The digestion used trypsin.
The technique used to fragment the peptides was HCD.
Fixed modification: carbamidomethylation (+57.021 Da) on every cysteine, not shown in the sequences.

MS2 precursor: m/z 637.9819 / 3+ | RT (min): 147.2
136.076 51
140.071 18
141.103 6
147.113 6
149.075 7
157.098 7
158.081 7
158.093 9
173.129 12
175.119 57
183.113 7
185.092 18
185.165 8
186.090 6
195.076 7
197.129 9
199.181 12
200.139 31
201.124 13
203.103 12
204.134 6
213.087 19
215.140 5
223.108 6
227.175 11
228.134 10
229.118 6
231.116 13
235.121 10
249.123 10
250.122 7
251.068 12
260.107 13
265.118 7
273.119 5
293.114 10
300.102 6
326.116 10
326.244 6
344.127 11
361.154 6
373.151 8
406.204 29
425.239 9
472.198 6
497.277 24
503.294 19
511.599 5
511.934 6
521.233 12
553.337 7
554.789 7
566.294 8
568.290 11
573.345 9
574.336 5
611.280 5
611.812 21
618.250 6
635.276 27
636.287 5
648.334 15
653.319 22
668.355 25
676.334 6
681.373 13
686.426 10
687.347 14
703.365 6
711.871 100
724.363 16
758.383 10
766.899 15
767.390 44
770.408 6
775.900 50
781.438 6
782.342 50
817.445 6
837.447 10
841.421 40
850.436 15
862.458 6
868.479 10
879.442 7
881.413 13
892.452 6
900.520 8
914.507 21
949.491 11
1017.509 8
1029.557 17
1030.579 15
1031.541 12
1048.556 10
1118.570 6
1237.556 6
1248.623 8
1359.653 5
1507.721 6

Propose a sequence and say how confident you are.
ETMQSLNDRLASYLDR
Chance of being right: 99%

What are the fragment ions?
136.076 Imm-Y
158.093 y1-NH3
173.129 internal SL-CO
175.119 y1
183.113 internal SL-H2O
200.139 internal LN-CO
201.124 internal SL
203.103 a2
213.087 b2-H2O
228.134 internal LN
229.118 internal LD
260.107 internal MQ
273.119 y2-NH3
344.127 b3-H2O
361.154 internal TMQ
497.277 y8^2
554.789 y9^2
566.294 y4
611.812 y10^2
653.319 y5
668.355 y11^2
711.871 y12^2
724.363 y6
766.899 y13-H2O^2
767.390 y13-NH3^2
775.900 y13^2
837.447 y7
841.421 y14^2

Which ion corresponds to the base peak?
m/z 711.871 = y12^2; the last 12 residues (SLNDRLASYLDR), charge 2+.

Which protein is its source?
Keratin, type I cytoskeletal 18 (KRT18, P05783), residues 82 to 97.

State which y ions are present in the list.
y1, y4, y5, y6, y7, y8, y9, y10, y11, y12, y13 and y14.

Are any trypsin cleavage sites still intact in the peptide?
1 missed, following R9.